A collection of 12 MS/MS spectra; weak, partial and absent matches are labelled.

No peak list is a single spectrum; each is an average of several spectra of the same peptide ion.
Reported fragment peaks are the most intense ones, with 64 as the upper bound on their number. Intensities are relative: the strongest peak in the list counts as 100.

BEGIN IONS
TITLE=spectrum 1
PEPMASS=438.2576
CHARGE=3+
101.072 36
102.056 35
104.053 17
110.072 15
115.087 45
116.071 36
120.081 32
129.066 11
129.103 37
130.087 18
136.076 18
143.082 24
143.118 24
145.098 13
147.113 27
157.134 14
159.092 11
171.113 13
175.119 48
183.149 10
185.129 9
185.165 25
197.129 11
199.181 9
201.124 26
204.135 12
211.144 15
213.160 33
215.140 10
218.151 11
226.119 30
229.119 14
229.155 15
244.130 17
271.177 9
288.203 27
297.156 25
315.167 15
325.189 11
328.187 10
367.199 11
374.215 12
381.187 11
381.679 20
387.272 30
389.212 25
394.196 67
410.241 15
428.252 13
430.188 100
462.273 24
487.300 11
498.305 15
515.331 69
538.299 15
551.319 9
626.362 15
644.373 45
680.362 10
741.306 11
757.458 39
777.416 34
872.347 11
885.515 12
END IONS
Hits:
* AATALQLEQVLR: 0.99
Intensity explained: 40%
Peak labels: 101.07: Q immonium, 102.06: E immonium, 115.09: a2, 143.08: b2, 175.12: y1, 226.12: b3-H2O, 244.13: b3, 271.18: y2-NH3, 288.20: y2, 297.16: b4-H2O, 315.17: b4, 387.27: y3, 410.24: b5-H2O, 428.25: b5, 498.31: y4-NH3, 515.33: y4, 538.30: b6-H2O, 626.36: y5-H2O, 644.37: y5, 757.46: y6, 885.52: y7

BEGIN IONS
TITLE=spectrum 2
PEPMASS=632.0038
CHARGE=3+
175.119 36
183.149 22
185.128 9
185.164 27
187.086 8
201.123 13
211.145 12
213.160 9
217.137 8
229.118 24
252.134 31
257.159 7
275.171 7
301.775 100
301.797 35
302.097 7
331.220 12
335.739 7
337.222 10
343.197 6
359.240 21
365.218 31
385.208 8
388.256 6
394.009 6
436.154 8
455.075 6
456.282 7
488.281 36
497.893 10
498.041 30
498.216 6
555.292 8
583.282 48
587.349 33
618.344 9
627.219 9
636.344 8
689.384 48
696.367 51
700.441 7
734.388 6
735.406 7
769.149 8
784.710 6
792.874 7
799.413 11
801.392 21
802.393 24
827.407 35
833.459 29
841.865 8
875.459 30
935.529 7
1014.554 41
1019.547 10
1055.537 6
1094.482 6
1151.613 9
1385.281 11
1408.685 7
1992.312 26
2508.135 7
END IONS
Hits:
* ALVQHVNAWWAETLQK: 0.90
Intensity explained: 14%
Peak labels: 185.13: b2, 257.16: y2-H2O, 275.17: y2, 388.26: y3, 618.34: y5, 689.38: y6, 833.46: b8, 875.46: y7, 1019.55: b9

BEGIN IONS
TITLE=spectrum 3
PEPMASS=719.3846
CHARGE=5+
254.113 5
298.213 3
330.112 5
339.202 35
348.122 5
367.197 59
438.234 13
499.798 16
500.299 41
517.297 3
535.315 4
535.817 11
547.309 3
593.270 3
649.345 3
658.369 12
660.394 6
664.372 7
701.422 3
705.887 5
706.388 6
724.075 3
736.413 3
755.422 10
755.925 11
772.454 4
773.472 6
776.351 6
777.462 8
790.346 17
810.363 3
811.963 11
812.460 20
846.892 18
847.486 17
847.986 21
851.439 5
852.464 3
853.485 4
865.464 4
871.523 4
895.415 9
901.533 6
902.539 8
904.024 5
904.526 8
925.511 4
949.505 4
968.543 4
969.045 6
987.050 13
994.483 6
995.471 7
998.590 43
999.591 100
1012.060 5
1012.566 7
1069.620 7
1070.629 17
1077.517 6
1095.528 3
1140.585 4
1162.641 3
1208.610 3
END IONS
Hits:
* AIDDHTLEVTLSEPVPYFYKLLVHPSTSPVPK: 0.60
Peak labels: 658.37: y17+++, 812.46: y8, 847.99: y15-H2O++, 895.42: b8, 949.51: y9, 987.05: y17++, 994.48: b9, 995.47: b9 isotope, 1077.52: b10-H2O, 1095.53: b10, 1208.61: b11

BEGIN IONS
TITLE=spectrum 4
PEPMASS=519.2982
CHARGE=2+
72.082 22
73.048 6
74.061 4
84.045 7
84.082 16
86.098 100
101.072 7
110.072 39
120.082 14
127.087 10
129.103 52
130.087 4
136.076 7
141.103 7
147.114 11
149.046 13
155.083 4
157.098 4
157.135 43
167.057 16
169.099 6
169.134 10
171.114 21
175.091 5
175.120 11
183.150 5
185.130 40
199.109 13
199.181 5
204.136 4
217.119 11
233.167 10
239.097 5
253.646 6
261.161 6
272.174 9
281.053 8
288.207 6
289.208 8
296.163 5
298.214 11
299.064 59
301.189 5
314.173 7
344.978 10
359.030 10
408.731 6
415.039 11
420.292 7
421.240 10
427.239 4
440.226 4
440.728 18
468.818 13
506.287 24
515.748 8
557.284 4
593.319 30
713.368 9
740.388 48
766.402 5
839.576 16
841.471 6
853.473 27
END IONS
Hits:
* AIIFSPHPR: 0.99
Intensity explained: 45%
Peak labels: 86.10: L/I immonium, 110.07: H immonium, 120.08: F immonium, 157.14: a2, 175.12: y1, 185.13: b2, 233.17: internal-IF-CO, 253.65: y4++, 261.16: internal-IF, 272.17: y2, 298.21: b3, 427.24: y7++, 506.29: y4, 593.32: y5, 740.39: y6, 853.47: y7

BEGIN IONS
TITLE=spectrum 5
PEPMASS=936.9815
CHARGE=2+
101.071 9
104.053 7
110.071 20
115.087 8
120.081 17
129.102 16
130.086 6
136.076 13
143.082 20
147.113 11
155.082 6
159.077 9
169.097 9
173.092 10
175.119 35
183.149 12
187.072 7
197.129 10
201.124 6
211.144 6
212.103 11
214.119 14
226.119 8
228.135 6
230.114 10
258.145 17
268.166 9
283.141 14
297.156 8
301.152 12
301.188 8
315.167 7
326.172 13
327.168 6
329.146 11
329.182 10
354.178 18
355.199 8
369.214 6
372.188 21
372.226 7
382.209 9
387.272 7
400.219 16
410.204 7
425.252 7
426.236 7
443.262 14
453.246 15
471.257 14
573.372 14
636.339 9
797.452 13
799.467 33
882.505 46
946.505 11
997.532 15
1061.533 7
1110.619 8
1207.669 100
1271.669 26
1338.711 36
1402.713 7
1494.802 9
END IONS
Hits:
* AAATGVMPLDM[+15.9949]PESVLVR: 0.99
Intensity explained: 65%
Peak labels: 104.05: M immonium, 115.09: a2, 143.08: b2, 175.12: y1, 212.10: internal-ATG-H2O, 214.12: b3, 230.11: internal-ATG, 258.15: internal-TGV, 297.16: b4-H2O, 301.15: internal-AATG, 315.17: b4, 326.17: internal-PLD, 329.18: internal-ATGV, 354.18: b5-H2O, 372.19: b5, 387.27: y3, 443.26: a6, 453.25: b6-H2O, 471.26: b6, 573.37: y5, 636.34: y11++, 799.47: y7, 882.51: y8-CH4SO, 946.51: y8, 997.53: y9-CH4SO, 1061.53: y9, 1110.62: y10-CH4SO, 1207.67: y11-CH4SO, 1271.67: y11, 1338.71: y12-CH4SO, 1402.71: y12, 1494.80: y14-CH4SO

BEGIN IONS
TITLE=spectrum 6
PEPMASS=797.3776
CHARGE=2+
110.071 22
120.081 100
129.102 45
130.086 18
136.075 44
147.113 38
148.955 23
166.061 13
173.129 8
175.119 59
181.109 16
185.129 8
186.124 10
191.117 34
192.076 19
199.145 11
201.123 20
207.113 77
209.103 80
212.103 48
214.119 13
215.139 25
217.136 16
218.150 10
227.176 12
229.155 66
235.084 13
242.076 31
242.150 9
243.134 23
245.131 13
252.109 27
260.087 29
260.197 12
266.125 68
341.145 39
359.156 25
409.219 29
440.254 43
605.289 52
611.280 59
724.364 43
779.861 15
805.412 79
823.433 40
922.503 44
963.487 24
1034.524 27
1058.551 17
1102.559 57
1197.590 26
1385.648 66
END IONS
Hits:
* AHGMYASAPALDFSR: 0.99
Intensity explained: 37%
Peak labels: 110.07: H immonium, 120.08: F immonium, 136.08: Y immonium, 175.12: y1, 181.11: a2, 209.10: b2, 266.13: b3, 409.22: y3, 805.41: y7, 963.49: y9, 1034.52: y10, 1197.59: y11, 1385.65: y13

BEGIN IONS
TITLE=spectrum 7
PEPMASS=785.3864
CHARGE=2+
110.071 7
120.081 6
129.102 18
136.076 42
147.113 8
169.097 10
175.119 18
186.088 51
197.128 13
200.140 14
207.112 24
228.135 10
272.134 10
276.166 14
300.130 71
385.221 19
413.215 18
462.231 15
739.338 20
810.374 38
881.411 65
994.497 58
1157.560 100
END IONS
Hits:
* ANNIYLAANYGETR: 0.99
Intensity explained: 87%
Peak labels: 136.08: Y immonium, 175.12: y1, 186.09: b2, 200.14: internal-NI-CO, 228.14: internal-NI, 272.13: a3, 276.17: y2, 300.13: b3, 385.22: a4, 413.22: b4, 462.23: y4, 739.34: y6, 810.37: y7, 881.41: y8, 994.50: y9, 1157.56: y10

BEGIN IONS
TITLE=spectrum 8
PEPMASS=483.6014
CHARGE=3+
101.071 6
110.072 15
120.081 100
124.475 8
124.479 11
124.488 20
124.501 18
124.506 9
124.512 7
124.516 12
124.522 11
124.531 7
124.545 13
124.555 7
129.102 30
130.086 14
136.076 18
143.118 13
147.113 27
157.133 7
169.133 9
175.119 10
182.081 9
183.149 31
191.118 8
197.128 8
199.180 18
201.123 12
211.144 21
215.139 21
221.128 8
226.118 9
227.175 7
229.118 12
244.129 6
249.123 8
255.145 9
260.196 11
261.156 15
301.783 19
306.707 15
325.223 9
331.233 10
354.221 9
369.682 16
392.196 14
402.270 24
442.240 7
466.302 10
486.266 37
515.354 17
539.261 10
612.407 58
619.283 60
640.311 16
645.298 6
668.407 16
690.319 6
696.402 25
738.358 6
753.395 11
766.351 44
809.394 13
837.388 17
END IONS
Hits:
* AFREDFAPLAAIK: 0.99
Intensity explained: 44%
Peak labels: 120.08: F immonium, 129.10: y1-H2O, 130.09: y1-NH3, 147.11: y1, 191.12: a2, 260.20: y2, 306.71: y6++, 331.23: y3, 402.27: y4, 466.30: internal-PLAAI, 515.35: y5, 612.41: y6, 619.28: b5, 738.36: a6, 766.35: b6, 809.39: a7, 837.39: b7

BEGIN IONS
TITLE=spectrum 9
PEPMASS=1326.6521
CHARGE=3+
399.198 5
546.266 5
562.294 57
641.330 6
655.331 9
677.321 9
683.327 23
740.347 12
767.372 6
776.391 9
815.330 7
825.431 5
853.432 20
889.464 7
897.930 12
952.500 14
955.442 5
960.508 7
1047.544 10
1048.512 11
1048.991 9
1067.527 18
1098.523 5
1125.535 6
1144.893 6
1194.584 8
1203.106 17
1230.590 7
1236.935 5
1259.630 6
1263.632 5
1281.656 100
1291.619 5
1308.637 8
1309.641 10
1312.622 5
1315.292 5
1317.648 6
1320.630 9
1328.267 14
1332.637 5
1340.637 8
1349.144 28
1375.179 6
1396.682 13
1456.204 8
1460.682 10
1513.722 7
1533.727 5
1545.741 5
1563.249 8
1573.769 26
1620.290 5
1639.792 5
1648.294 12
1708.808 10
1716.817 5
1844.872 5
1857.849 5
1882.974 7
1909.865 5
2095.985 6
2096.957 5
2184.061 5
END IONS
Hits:
* AAQGAFHGIVDYTELPLVSVDFNHDPHSAIVDGTQTR: 0.99
Intensity explained: 80%
Peak labels: 399.20: b5, 546.27: b6, 562.29: y5, 641.33: y12++, 655.33: a7, 677.32: y6, 683.33: b7, 740.35: b8, 767.37: y14++, 776.39: y7, 825.43: a9, 853.43: b9, 889.46: y8, 897.93: y16++, 952.50: b10, 955.44: y17++, 960.51: y9, 1047.54: y10, 1067.53: b11, 1194.58: y22-NH3++, 1203.11: y22++, 1230.59: b12, 1259.63: y23++, 1263.63: y12-H2O, 1281.66: y12, 1291.62: b24++, 1320.63: parent-H2O+++, 1340.64: b25-NH3++, 1349.14: b25++, 1396.68: y13, 1456.20: y26++, 1460.68: b14, 1513.72: y27++, 1533.73: y14, 1563.25: y28++, 1573.77: b15, 1639.79: y30-NH3++, 1648.29: y30++, 1708.81: b32++, 1882.97: b18, 1909.87: y17, 2095.99: y19, 2096.96: y19 isotope

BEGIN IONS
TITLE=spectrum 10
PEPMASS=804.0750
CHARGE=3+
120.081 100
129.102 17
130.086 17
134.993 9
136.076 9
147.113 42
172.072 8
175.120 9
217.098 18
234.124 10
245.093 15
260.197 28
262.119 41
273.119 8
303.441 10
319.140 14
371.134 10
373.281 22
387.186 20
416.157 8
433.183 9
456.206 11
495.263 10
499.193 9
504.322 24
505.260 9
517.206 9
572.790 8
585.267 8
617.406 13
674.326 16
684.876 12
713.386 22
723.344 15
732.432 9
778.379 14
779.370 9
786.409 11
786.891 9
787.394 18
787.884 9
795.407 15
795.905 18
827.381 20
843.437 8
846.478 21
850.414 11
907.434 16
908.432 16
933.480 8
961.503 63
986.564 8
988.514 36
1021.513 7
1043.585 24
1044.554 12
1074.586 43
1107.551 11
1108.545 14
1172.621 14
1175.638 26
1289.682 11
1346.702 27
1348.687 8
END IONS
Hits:
* AGHTGALDPLATGM[+15.9949]LPIC[+57.0215]LGEATK: 0.90
Intensity explained: 16%
Peak labels: 129.10: y1-H2O, 130.09: y1-NH3, 147.11: y1, 505.26: y5, 572.79: b13-H2O++, 723.34: b8, 778.38: y7, 779.37: y7 isotope, 933.48: b10, 988.51: y9

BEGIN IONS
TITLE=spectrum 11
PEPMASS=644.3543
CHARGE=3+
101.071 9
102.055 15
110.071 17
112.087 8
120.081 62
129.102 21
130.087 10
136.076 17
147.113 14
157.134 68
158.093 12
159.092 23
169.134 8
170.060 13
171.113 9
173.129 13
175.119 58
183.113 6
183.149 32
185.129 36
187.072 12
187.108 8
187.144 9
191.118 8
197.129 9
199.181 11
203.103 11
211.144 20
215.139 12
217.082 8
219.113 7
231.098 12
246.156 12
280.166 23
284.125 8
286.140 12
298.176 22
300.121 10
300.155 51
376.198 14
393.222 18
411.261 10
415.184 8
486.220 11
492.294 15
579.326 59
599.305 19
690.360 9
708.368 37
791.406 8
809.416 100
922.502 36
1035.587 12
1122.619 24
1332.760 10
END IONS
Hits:
* ALDLGEPLSLITESVFAR: 0.99
Intensity explained: 72%
Peak labels: 102.06: E immonium, 112.09: R-NH3 immonium, 120.08: F immonium, 157.13: a2, 158.09: y1-NH3, 171.11: internal-LG, 175.12: y1, 183.15: internal-PL-CO, 185.13: b2, 187.07: internal-GE, 187.11: internal-SV, 187.14: internal-IT-CO, 191.12: internal-FA-CO, 197.13: internal-IT-H2O, 203.10: internal-TE-CO, 211.14: internal-PL, 215.14: internal-IT, 217.08: internal-ES, 219.11: internal-FA, 231.10: internal-TE, 246.16: y2, 280.17: internal-PLS-H2O, 284.13: internal-GEP, 286.14: internal-DLG, 298.18: internal-PLS, 300.16: b3, 376.20: y3-NH3, 393.22: y3, 411.26: internal-PLSL, 415.18: internal-DLGE, 492.29: y4, 579.33: y5, 599.31: b6, 690.36: y6-H2O, 708.37: y6, 922.50: y8, 1035.59: y9, 1332.76: y12

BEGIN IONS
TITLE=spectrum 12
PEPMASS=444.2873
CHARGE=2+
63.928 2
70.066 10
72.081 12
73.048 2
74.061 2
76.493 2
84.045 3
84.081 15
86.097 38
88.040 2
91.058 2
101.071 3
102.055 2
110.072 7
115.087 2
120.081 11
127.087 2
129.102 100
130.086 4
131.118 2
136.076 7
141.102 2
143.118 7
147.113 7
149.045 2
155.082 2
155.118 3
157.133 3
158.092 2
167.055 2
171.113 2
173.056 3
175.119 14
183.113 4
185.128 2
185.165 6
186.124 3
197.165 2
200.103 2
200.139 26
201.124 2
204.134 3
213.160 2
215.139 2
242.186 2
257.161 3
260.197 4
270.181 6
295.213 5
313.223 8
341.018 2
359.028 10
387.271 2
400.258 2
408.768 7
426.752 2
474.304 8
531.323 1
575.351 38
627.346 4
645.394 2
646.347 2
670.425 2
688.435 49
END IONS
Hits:
* AKITSLVR: 0.99
Intensity explained: 51%
Peak labels: 72.08: V immonium, 74.06: T immonium, 84.08: K-NH3 immonium, 86.10: L/I immonium, 158.09: y1-NH3, 175.12: y1, 183.11: b2-NH3, 185.17: internal-LV-CO, 200.14: b2, 201.12: internal-SL, 213.16: internal-LV, 215.14: internal-IT, 242.19: internal-KI, 257.16: y2-NH3, 295.21: b3-H2O, 313.22: b3, 387.27: y3, 400.26: y7-NH3++, 408.77: y7++, 474.30: y4, 575.35: y5, 670.43: y6-H2O, 688.44: y6

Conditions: Species: Escherichia coli. Fragmentation: HCD.